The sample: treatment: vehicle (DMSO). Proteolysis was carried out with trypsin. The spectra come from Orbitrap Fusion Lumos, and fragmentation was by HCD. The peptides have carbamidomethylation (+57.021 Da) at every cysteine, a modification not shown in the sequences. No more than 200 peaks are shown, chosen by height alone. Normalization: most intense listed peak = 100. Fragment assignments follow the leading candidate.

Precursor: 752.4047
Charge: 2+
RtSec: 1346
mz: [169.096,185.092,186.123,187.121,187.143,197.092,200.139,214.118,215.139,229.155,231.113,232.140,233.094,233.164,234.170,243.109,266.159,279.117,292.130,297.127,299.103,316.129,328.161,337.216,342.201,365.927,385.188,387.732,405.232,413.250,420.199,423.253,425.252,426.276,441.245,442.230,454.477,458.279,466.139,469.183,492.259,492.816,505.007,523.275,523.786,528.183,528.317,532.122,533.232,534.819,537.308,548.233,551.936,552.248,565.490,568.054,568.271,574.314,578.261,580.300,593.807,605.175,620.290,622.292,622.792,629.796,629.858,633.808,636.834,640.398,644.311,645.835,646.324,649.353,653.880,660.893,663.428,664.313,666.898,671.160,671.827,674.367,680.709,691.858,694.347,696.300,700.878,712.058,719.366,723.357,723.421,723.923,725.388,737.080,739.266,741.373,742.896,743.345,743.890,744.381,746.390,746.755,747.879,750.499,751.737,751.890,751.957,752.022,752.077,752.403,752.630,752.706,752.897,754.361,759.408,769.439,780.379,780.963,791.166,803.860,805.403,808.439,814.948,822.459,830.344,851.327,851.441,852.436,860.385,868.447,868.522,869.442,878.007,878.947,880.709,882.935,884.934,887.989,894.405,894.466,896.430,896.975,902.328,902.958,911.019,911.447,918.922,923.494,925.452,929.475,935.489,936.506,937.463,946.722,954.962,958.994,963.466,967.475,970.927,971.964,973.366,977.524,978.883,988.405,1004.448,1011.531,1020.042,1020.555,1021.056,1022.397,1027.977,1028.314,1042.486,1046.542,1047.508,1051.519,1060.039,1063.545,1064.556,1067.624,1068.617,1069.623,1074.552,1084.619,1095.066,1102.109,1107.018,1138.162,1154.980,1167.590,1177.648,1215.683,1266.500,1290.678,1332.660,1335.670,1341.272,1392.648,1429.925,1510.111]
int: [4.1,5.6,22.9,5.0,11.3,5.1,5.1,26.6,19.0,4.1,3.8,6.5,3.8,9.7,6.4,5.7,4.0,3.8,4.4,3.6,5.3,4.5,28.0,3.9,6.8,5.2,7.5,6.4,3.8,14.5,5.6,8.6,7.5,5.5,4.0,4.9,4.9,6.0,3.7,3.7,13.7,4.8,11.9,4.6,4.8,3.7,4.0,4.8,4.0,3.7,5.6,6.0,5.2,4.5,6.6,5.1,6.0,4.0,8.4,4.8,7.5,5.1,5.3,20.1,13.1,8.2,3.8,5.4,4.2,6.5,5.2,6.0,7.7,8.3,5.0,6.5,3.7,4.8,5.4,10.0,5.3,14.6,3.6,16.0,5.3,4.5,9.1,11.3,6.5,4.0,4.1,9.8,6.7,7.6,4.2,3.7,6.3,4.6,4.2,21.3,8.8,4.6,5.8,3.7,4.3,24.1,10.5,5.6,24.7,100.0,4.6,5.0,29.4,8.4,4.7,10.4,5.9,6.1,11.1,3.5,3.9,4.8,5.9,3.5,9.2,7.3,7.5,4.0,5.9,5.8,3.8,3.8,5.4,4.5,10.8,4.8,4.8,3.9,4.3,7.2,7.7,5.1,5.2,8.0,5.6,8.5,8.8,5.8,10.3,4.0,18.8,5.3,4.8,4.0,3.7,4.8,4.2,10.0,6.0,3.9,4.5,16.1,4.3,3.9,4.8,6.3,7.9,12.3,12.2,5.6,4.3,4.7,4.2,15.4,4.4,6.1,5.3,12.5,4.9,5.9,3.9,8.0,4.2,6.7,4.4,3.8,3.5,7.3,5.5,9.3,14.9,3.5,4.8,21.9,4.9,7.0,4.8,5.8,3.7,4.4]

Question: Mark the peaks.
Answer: 337.22 is y2, 935.49 is y7, 1063.55 is y8, 1290.68 is y10, 645.84 is y10²⁺, 214.12 is b2, 328.16 is b3, 441.25 is b4, 967.48 is b8, 1167.59 is b10, 1046.54 is y8-NH3, 523.28 is y8-H2O²⁺, 580.30 is y9-NH3²⁺, 636.83 is y10-H2O²⁺, 197.09 is b2-NH3, 1335.67 is b11-H2O, 186.12 is a2, 413.25 is a4, 743.89 is prec-NH3²⁺, 752.40 is prec²⁺, 1064.56 is y8 isotope

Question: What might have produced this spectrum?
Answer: NVNIQNFHISWK[Label:2H(4)]
Conf.: 95%

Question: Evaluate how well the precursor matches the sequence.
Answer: Theoretical m/z = 752.4039, thus error = +1.1 ppm.

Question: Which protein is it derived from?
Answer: Alpha-actinin-1 (ACTN1, P12814), residues 163 to 174.

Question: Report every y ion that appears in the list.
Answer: y2, y7, y8 and y10.

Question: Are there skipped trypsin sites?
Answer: None were missed.